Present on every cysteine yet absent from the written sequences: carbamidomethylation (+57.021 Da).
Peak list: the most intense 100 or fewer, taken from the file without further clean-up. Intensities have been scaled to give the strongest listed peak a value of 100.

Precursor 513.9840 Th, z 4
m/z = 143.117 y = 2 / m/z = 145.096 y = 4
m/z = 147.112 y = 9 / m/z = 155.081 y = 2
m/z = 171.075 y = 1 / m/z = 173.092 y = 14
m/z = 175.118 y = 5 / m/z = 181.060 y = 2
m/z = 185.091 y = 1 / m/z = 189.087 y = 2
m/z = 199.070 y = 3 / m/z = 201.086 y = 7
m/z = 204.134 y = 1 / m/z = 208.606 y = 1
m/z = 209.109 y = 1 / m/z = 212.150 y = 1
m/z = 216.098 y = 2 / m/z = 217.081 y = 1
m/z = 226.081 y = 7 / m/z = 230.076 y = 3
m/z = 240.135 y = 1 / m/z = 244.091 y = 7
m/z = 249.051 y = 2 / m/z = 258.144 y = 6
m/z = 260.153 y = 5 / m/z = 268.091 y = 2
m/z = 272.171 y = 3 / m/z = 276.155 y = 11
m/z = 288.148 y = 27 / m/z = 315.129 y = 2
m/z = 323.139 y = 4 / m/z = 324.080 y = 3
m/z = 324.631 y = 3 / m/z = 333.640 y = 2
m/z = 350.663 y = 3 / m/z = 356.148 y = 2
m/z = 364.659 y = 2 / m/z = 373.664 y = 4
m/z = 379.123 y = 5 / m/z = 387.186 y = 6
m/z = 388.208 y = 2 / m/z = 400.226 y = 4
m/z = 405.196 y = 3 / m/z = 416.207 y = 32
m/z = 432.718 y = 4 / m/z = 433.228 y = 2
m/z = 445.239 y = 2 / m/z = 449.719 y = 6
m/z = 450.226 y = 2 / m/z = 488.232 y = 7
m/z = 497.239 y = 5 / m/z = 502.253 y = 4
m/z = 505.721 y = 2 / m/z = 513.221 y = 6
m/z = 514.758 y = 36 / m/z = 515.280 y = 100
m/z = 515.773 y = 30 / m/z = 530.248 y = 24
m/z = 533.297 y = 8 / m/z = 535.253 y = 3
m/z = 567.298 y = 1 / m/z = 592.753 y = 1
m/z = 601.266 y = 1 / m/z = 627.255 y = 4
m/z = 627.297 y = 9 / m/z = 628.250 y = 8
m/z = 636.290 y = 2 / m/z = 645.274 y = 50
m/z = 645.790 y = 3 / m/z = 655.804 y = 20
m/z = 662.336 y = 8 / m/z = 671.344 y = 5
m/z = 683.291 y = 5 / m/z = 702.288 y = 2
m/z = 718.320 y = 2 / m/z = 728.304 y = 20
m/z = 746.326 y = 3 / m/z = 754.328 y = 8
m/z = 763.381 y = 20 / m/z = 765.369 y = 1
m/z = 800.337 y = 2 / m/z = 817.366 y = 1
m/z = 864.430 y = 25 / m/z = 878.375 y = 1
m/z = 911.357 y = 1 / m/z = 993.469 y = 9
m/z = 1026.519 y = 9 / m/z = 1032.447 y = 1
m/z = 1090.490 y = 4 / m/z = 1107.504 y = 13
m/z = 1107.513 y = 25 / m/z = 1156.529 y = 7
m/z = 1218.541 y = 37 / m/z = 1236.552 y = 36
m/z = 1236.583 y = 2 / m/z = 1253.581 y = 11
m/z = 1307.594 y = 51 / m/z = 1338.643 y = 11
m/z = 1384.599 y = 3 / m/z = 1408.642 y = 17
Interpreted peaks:
mz,ion
147.112,y1
276.155,y2
405.196,y3
533.297,y4
662.336,y5
763.381,y6
864.430,y7
432.718,y7 2+
993.469,y8
497.239,y8 2+
1107.513,y9
1236.552,y10
1307.594,y11
1408.642,y12
288.148,b2
416.207,b3
208.606,b3 2+
530.248,b4
645.274,b5
323.139,b5 2+
746.326,b6
373.664,b6 2+
817.366,b7
258.144,y2-H2O
387.186,y3-H2O
515.280,y4-H2O
488.232,y8-H2O 2+
1090.490,y9-NH3
1218.541,y10-H2O
645.790,y11-NH3 2+
628.250,b5-NH3
728.304,b6-H2O
364.659,b6-H2O 2+
800.337,b7-NH3
260.153,a2
388.208,a3
502.253,a4
145.096,int. TA-CO
155.081,int. TA-H2O
173.092,int. TA
189.087,int. DT-CO
199.070,int. DT-H2O
201.086,int. AE
216.098,int. EN-CO
217.081,int. DT
226.081,int. EN-H2O
230.076,int. ND
244.091,int. EN
315.129,int. AEN
209.109,b3 2+ iso1
Candidate: RMQNDTAENETTEKEEK 0.99
Explained intensity: 72%
Bond coverage: 15 of 16
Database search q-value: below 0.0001
Organism: Homo sapiens
Observed mass: 2051.907 Da

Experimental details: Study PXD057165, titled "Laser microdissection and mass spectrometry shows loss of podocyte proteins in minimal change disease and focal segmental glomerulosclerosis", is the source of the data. The sample was obtained from Homo sapiens. The sample: material: kidney glomeruli (laser-microdissected, FFPE biopsy); clinical group: membranous nephropathy. Proteins were cut into peptides with trypsin. The spectra were recorded on Q Exactive.